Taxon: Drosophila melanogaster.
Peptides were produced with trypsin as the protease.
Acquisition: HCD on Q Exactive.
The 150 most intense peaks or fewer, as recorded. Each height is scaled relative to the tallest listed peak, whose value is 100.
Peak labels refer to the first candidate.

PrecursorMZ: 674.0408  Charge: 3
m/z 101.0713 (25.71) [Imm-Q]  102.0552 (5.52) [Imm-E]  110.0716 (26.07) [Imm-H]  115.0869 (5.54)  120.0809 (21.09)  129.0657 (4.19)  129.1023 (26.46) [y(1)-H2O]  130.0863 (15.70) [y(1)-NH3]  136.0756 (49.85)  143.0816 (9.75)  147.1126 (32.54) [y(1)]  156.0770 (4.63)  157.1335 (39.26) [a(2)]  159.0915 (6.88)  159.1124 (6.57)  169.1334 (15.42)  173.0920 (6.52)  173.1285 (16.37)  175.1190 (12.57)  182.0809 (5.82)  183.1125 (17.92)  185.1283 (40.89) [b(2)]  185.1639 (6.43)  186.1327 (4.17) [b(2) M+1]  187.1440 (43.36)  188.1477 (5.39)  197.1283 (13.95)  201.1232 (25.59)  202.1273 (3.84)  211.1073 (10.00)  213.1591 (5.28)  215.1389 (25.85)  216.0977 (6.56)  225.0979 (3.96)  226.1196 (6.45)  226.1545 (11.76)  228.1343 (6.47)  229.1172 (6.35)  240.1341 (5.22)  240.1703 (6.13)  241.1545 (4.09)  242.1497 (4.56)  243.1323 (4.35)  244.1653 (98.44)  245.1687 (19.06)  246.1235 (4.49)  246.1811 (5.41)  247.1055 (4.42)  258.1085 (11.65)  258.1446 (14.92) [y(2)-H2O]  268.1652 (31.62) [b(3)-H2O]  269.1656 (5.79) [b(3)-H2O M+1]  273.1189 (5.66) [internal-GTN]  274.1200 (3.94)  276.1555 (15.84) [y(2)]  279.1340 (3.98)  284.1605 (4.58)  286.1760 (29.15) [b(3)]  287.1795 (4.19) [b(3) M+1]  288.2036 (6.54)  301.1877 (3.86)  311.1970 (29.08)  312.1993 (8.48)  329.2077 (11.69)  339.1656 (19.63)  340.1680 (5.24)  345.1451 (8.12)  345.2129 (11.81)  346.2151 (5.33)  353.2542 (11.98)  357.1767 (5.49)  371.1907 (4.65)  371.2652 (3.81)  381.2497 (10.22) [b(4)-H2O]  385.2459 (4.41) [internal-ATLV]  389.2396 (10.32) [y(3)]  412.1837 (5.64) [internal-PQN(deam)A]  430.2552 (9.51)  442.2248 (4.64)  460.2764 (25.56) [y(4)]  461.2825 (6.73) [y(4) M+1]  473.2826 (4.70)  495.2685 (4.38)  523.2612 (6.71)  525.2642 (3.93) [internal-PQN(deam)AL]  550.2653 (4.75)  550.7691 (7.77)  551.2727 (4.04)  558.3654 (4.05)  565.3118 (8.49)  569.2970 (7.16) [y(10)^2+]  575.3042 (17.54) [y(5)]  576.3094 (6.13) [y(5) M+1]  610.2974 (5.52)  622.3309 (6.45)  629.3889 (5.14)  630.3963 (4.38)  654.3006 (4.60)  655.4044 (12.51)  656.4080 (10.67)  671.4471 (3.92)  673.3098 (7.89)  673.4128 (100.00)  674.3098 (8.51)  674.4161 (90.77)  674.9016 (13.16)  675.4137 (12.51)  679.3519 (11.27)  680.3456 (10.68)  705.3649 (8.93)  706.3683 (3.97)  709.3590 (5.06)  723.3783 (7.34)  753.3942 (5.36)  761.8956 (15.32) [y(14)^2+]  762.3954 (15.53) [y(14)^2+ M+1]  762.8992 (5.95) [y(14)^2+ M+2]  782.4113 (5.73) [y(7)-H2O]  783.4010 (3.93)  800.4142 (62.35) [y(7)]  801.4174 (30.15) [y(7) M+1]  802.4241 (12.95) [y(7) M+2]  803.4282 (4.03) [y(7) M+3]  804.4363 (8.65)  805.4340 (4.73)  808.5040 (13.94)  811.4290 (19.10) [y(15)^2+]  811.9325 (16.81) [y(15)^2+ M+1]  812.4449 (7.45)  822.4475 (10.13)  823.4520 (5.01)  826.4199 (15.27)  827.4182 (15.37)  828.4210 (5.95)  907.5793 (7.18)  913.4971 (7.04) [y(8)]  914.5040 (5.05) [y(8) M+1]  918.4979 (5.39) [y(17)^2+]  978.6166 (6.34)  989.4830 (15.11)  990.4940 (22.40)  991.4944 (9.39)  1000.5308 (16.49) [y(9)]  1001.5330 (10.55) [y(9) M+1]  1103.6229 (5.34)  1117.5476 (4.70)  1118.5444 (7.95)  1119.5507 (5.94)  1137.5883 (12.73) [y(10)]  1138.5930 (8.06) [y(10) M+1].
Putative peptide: LATLVGTNLHSIPQN(deam)ALEK - high, 99%
PTMs: deamidation on N15
Precursor error: +0.3 ppm
Explained intensity: 35%
Bonds covered: 13 of 18
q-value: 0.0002
Source protein: Protein piwi (piwi, Q9VKM1)
Taxon: Drosophila melanogaster